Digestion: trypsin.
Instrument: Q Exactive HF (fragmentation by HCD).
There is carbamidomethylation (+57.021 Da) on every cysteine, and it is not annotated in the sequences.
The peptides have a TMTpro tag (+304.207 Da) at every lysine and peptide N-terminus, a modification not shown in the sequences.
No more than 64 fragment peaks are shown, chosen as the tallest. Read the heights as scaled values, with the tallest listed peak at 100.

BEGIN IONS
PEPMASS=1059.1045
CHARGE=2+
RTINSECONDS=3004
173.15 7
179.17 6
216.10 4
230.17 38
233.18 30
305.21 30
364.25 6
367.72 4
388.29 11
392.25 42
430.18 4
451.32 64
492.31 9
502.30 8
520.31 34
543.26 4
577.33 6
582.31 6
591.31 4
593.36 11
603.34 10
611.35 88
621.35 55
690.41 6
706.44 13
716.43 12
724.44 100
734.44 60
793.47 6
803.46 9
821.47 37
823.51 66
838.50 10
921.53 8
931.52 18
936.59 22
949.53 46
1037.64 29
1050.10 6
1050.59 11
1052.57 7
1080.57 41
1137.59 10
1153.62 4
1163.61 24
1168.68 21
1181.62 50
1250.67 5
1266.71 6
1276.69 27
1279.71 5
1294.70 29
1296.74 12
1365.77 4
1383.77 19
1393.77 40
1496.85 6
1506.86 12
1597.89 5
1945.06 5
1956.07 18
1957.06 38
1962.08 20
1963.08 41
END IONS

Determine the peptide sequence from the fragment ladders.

The neutral mass is 2116.194 Da for the 2+ precursor at m/z 1059.1045.

For the y series, read from the C-terminus and start from water plus a proton (19.018):
y1 451.32: +432.30 = K(+304.21)
y2 611.35: +160.03 = C(+57.02)
y3 724.44: +113.09 = L/I
y4 823.51: +99.07 = V
y5 936.59: +113.08 = L/I
y6 1037.64: +101.05 = T
y7 1168.68: +131.04 = M
y8 1296.74: +128.06 = Q
y9 1383.77: +87.03 = S
y10 1496.85: +113.08 = L/I
y11 1597.89: +101.04 = T
Beyond the last y ion, up to the whole peptide (MH+): 519.31 = a gap that fits N + T, or Q + S, after taking off the terminal +304.21 (order open)

Start at 1.007 (a proton) and follow the b series from the N-terminus:
b1 392.25: +391.24 = S with the terminal +304.21
b2 520.31: +128.06 = Q
b3 621.35: +101.04 = T
b4 734.44: +113.09 = L/I
b5 821.47: +87.03 = S
b6 949.53: +128.06 = Q
b7 1080.57: +131.04 = M
b8 1181.62: +101.05 = T
b9 1294.70: +113.08 = L/I
b10 1393.77: +99.07 = V
b11 1506.86: +113.09 = L/I
(MH+ - H2O) less the final b ion: 592.33 = a gap that fits C(+57.02) + K(+304.21) (order open)

The matched peptide reads SQTLSQMTIVLCK and has a calculated mass of 2116.188 Da. The steps do not tell L from I, so the letters chosen there are not shown by the ladders.

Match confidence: very high
Fragment matches: 216.10 [internal SQ]; 305.21 [intact tag]; 364.25 [a1]; 392.25 [b1]; 451.32 [y1]; 492.31 [a2]; 502.30 [b2-H2O]; 520.31 [b2]; 593.36 [a3]; 603.34 [b3-H2O]; 611.35 [y2]; 621.35 [b3]; 706.44 [a4]; 716.43 [b4-H2O]; 724.44 [y3]; 734.44 [b4]; 793.47 [a5]; 803.46 [b5-H2O]; 821.47 [b5]; 823.51 [y4]; 921.53 [a6]; 931.52 [b6-H2O]; 936.59 [y5]; 949.53 [b6]; 1037.64 [y6]; 1050.10 [prec-H2O(2+)]; 1050.59 [prec-NH3(2+)]; 1052.57 [a7]; 1080.57 [b7]; 1153.62 [a8]; 1163.61 [b8-H2O]; 1168.68 [y7]; 1181.62 [b8]; 1266.71 [a9]; 1276.69 [b9-H2O]; 1279.71 [y8-NH3]; 1294.70 [b9]; 1296.74 [y8]; 1365.77 [y9-H2O]; 1383.77 [y9]; 1393.77 [b10]; 1496.85 [y10]; 1506.86 [b11]; 1597.89 [y11]